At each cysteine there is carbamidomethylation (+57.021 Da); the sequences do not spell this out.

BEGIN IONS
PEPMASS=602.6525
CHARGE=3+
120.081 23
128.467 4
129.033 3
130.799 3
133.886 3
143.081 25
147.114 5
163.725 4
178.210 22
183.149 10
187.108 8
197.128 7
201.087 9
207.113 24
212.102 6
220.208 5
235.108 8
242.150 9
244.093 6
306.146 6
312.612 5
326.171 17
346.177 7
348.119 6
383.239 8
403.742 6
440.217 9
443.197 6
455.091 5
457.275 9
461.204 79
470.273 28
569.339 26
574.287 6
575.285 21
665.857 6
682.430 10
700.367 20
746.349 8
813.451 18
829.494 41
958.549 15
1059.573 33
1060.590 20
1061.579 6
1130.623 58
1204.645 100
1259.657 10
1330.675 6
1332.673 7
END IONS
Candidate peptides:
1. AAVSFAEATEFLVSHVK	0.99
Chemical formula: C83H128N20O25 | Theoretical neutral mass: 1804.9359 Da | Mass error: -0.2 ppm | Explained intensity: 39% | Backbone bonds with an ion: 13 of 16 | Protein match: Spatacsin (LOC113505959, A0A7E5WUY5) | Protein's organism: Trichoplusia ni | Precursor neutral mass: 1804.936 Da
Matched peaks: 1130.623 = y10, 829.494 = y7, 1059.573 = y9, 470.273 = y4, 569.339 = y5, 143.081 = b2, 120.081 = imm F, 958.549 = y8, 682.430 = y6, 1259.657 = y11, 242.150 = b3, 383.239 = y3, 306.146 = SFA internal, 1330.675 = y12, 665.857 = y12++, 147.114 = y1

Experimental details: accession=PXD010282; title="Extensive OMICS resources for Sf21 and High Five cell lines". Organisms in this study: Spodoptera frugiperda and Trichoplusia ni. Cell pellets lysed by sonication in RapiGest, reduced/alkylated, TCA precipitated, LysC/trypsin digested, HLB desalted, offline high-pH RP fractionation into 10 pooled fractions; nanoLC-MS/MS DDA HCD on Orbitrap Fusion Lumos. Recorded for this sample: strain: High Five; material: cells; extract: tryptic peptides, high pH reversed-phase prefractionated; method: MaxQuant Andromeda peak list, HCD FTMS. For digestion, trypsin was used. These are deconvoluted peaks, so an ion of higher charge, the precursor included, can appear at its 1+ m/z.